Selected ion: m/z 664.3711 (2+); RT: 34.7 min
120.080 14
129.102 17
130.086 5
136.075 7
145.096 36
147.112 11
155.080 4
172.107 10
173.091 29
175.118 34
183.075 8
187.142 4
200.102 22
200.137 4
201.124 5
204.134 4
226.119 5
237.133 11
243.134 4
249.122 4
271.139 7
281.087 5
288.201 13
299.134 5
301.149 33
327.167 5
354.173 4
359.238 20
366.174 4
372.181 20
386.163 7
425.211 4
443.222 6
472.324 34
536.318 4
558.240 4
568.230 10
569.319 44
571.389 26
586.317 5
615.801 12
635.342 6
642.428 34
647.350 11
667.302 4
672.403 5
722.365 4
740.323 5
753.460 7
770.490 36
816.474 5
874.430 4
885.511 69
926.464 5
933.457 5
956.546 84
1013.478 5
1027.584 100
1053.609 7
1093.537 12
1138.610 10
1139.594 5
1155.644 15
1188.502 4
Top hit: TAQAADQAVLAIR
Estimated confidence: 99%
PTMs: none
Elemental formula: C56H98N18O19
Calculated monoisotopic mass: 1326.7256 Da
Mass error: +1.6 ppm
Intensity explained: 75%
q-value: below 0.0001
Protein match: PID domain-containing protein (dab-1, A0A486WXX8)
Organism: Caenorhabditis elegans
Annotation: y10 1027.584; y9 956.546; y8 885.511; y11-H2O++ 569.319; a2 145.096; y7 770.490; y4 472.324; y1 175.118; y6 642.428; b3 301.149; b2 173.091; y5 571.389; int. AQ 200.102; y3 359.238; b4 372.181; y11 1155.644; y2 288.201; int. AQ-CO 172.107; y11-NH3 1138.610; int. AQA 271.139; y7-NH3 753.460; int. QAAD 386.163; b5 443.222; b8-NH3 740.323; b2-H2O 155.080; b4-H2O 354.173; b5-H2O 425.211

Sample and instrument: The sample analysed here came from Caenorhabditis elegans. Conditions of this sample: material: embryos; treatment: heat stress (26 °C); extract: GFP-Trap immunoprecipitation. Proteolysis: trypsin. Precursors were fragmented using HCD; instrument: Orbitrap Exploris 480.